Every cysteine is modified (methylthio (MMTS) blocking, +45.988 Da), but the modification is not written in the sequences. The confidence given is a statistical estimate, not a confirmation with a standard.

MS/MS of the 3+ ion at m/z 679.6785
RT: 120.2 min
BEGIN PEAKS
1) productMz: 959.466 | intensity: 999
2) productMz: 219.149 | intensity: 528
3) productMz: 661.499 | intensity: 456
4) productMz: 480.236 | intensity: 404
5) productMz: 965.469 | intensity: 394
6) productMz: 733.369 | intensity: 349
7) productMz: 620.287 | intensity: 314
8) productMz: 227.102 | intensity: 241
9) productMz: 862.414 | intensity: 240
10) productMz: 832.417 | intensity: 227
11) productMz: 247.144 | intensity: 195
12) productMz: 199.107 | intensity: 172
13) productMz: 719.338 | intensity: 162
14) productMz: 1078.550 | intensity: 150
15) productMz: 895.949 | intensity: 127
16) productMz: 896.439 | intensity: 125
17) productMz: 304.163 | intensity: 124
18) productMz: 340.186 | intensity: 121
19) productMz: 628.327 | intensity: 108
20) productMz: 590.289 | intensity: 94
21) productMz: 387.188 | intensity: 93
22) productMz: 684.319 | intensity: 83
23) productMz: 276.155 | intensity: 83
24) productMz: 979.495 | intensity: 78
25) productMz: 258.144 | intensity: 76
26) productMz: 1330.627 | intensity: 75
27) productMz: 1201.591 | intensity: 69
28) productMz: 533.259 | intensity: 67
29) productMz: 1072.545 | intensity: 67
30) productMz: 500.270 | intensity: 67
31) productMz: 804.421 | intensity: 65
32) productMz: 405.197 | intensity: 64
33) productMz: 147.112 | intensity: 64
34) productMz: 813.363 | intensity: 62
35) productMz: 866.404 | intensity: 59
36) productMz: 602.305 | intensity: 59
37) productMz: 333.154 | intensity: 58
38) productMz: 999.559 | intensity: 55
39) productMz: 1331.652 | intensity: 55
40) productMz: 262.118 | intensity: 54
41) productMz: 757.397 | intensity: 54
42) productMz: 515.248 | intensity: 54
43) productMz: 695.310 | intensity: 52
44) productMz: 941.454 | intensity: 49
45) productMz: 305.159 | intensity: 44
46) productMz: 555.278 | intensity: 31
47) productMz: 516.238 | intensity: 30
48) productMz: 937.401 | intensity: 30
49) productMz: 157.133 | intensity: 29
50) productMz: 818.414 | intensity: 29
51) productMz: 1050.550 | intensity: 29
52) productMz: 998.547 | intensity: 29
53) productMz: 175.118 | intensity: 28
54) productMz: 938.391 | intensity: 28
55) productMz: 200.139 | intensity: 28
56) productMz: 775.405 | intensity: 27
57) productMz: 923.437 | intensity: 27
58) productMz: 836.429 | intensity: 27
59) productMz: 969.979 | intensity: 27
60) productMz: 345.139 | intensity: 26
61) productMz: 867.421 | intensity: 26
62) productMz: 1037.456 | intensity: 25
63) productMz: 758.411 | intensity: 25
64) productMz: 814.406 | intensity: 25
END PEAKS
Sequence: VFGFGAKEEIPELSQEEK - very high, 99%
PTMs: none | Molecular formula: C92H141N21O31 | Theoretical neutral mass: 2036.0102 Da | Error: +1.7 ppm | Intensity explained: 72% | Bond coverage: 13 of 17 | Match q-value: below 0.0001 | Protein match: IML2-like protein YKR018C (YKR018C, P36114) | Protein positions: 4-21 | Organism: Saccharomyces cerevisiae | Residues whose order the peaks leave open: V1-F2, F4-K7
Assigned peaks: y1 (147.11); y2 (276.16); y3 (405.20); y4 (533.26); y5 (620.29); y6 (733.37); y7 (862.41); y8 (959.47); y8++ (480.24); y9 (1072.55); y10 (1201.59); y11 (1330.63); y15++ (867.42); y16++ (895.95); b2 (247.14); b3 (304.16); b8 (836.43); b9 (965.47); b10 (1078.55); y2-H2O (258.14); y3-H2O (387.19); y4-H2O (515.25); y8-H2O (941.45); b8-H2O (818.41); a2 (219.15); int PE-CO (199.11); int AK (200.14); int PE (227.10); int GFG (262.12); int GFGA (333.15); int EIP (340.19); int SQE (345.14); int KEEI (500.27); int PELSQ (555.28); int PELSQE (684.32)

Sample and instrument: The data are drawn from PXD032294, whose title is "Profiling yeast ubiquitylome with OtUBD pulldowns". Species: Saccharomyces cerevisiae. The peptides come from proteins digested with trypsin. Acquisition instrument: Q Exactive.